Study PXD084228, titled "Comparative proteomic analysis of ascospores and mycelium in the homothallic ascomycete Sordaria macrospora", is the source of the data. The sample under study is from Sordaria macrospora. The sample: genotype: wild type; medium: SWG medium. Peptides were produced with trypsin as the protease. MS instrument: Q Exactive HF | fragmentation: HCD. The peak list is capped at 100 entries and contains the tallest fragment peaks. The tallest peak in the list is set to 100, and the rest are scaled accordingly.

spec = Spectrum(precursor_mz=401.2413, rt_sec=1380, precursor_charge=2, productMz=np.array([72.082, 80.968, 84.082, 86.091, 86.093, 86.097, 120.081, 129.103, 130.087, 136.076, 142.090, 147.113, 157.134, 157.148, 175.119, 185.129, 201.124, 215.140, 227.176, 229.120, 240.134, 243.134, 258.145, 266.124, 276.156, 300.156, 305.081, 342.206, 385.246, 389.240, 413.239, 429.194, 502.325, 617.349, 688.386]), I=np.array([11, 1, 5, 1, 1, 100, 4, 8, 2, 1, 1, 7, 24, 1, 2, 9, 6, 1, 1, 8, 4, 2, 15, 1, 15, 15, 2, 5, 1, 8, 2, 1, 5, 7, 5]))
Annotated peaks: 84.082 = imm K-NH3, 86.097 = imm L/I, 129.103 = y1-H2O, 130.087 = y1-NH3, 147.113 = y1, 157.134 = a2, 185.129 = b2, 201.124 = internal DL-CO, 215.140 = internal IE-CO, 227.176 = internal LI, 229.120 = internal DL, 243.134 = internal IE, 258.145 = y2-H2O, 276.156 = y2, 300.156 = b3, 342.206 = internal DLI, 385.246 = a4, 389.240 = y3, 413.239 = b4, 502.325 = y4, 617.349 = y5, 688.386 = y6
Interpretation: LADLIEK - almost certain
Modified residues: none | Monoisotopic mass: 800.4644 Da | Error: +4.6 ppm | Matched intensity: 88% | Species: Sordaria macrospora | Measured neutral mass: 800.468 Da